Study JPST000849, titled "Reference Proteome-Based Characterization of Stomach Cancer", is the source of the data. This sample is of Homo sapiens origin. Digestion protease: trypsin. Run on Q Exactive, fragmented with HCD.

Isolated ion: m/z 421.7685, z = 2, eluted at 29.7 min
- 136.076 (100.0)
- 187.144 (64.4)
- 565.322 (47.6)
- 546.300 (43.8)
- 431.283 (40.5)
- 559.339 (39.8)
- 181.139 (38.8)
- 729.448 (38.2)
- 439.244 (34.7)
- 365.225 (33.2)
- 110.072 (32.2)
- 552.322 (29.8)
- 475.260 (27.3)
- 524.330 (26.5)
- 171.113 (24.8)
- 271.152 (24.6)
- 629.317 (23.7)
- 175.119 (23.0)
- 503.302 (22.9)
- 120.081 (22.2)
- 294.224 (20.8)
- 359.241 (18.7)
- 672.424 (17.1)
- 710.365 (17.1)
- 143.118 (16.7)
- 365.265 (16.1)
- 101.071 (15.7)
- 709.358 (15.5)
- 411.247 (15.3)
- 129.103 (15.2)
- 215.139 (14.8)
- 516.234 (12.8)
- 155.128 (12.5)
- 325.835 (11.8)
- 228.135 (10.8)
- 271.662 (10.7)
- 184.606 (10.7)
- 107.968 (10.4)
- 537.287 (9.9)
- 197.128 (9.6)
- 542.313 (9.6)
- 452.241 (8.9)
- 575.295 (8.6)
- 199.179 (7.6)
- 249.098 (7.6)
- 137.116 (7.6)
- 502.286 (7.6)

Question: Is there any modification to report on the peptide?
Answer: Modified: yes (a heavy SILAC label on R7).

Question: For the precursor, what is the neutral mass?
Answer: The calculation (m/z − 1.00728) × 2 returns 841.522 Da.

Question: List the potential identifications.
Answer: {"LGLQHLR[Label:13C(6)]": "99%"}

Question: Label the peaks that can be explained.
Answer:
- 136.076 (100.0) [unassigned]
- 187.144 (64.4) [unassigned]
- 565.322 (47.6) [unassigned]
- 546.300 (43.8) [unassigned]
- 431.283 (40.5) [y3]
- 559.339 (39.8) [y4]
- 181.139 (38.8) [y1]
- 729.448 (38.2) [y6]
- 439.244 (34.7) [unassigned]
- 365.225 (33.2) [y6^2]
- 110.072 (32.2) [Imm-H]
- 552.322 (29.8) [unassigned]
- 475.260 (27.3) [unassigned]
- 524.330 (26.5) [unassigned]
- 171.113 (24.8) [b2]
- 271.152 (24.6) [unassigned]
- 629.317 (23.7) [unassigned]
- 175.119 (23.0) [unassigned]
- 503.302 (22.9) [unassigned]
- 120.081 (22.2) [unassigned]
- 294.224 (20.8) [y2]
- 359.241 (18.7) [unassigned]
- 672.424 (17.1) [y5]
- 710.365 (17.1) [unassigned]
- 143.118 (16.7) [a2]
- 365.265 (16.1) [unassigned]
- 101.071 (15.7) [Imm-Q]
- 709.358 (15.5) [unassigned]
- 411.247 (15.3) [unassigned]
- 129.103 (15.2) [unassigned]
- 215.139 (14.8) [unassigned]
- 516.234 (12.8) [unassigned]
- 155.128 (12.5) [unassigned]
- 325.835 (11.8) [unassigned]
- 228.135 (10.8) [unassigned]
- 271.662 (10.7) [y4-NH3^2]
- 184.606 (10.7) [unassigned]
- 107.968 (10.4) [unassigned]
- 537.287 (9.9) [unassigned]
- 197.128 (9.6) [unassigned]
- 542.313 (9.6) [y4-NH3]
- 452.241 (8.9) [unassigned]
- 575.295 (8.6) [unassigned]
- 199.179 (7.6) [unassigned]
- 249.098 (7.6) [unassigned]
- 137.116 (7.6) [unassigned]
- 502.286 (7.6) [unassigned]

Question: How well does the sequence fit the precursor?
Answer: Calculation gives m/z 421.7688, hence an error of -0.6 ppm.

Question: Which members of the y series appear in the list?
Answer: y1, y2, y3, y4, y5 and y6.

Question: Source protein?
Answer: ADP-ribosylation factor 5 (ARF5, P84085), residues 143 to 149.